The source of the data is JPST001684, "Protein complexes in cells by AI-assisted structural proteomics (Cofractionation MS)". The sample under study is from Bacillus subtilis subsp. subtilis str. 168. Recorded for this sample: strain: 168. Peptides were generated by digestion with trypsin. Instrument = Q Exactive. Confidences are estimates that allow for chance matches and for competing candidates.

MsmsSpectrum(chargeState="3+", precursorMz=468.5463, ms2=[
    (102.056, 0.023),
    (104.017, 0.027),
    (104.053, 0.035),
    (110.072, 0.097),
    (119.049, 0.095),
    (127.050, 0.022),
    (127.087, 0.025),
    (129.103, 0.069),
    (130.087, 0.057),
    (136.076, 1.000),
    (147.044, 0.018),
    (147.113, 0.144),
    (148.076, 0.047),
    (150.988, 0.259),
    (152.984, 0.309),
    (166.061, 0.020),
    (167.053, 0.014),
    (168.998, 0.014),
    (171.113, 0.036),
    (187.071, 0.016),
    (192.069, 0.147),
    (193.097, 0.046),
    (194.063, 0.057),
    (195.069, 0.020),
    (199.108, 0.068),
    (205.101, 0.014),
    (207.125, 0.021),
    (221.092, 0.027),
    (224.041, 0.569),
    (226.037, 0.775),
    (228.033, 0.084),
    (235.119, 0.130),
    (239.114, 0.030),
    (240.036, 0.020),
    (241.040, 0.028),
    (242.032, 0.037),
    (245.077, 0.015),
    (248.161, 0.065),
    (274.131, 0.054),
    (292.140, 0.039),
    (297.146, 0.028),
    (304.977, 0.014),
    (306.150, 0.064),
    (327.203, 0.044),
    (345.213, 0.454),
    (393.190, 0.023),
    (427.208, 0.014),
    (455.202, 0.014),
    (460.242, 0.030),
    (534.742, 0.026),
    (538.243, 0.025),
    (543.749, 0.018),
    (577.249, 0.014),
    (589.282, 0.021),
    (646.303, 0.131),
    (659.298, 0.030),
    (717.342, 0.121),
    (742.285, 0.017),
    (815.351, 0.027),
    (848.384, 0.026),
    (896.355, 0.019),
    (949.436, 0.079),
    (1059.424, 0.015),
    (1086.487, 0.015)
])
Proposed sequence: no confident match
Measured neutral mass: 1402.617 Da